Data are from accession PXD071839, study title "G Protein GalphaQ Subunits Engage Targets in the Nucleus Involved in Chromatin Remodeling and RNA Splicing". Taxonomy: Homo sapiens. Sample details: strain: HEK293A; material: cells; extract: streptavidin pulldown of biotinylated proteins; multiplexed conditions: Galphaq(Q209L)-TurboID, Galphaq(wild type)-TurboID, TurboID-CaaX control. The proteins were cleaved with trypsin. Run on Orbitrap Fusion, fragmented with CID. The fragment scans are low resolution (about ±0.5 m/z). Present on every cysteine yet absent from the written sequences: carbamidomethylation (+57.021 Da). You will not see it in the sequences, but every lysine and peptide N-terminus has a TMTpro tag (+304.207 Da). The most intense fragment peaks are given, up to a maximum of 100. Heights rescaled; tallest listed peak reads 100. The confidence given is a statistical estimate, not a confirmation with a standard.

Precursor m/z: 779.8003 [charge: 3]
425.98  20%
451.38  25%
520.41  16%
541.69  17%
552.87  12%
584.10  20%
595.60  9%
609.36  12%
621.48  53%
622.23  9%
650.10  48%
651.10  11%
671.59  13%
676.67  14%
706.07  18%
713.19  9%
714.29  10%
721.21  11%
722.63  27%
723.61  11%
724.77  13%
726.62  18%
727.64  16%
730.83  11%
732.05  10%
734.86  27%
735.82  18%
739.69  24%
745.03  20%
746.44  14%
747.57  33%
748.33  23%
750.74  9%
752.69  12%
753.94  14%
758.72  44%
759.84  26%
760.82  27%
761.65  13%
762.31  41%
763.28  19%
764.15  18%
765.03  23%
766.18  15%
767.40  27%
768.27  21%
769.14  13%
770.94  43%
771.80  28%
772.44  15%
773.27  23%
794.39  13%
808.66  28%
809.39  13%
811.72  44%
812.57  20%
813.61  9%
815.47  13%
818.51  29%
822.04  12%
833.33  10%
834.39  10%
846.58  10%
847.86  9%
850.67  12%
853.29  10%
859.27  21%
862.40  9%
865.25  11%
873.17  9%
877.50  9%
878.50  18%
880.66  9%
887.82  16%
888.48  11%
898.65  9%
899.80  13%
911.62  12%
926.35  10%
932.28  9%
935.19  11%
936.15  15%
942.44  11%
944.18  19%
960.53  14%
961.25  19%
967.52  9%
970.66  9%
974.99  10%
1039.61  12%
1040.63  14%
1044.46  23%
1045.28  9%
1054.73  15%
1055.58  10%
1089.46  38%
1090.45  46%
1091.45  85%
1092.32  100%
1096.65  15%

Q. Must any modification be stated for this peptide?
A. No, nothing to report.

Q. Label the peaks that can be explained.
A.
451.38,y1+ +K
621.48,y3+ +GL
722.63,y4+ +T
1039.61,y7+ +PGY
520.41,y7++
1096.65,y8+ +G
850.67,b2+ +LK
650.10,b6++
808.66,b9++ +PGY
859.27,b10++ +T
887.82,b11++ +G
944.18,b12++ +L
723.61,y4+ isotope

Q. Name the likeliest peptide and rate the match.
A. LKPMYGPGYTGLK
Estimated confidence: very strong, 99%

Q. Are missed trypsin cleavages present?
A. Missed sites: 0.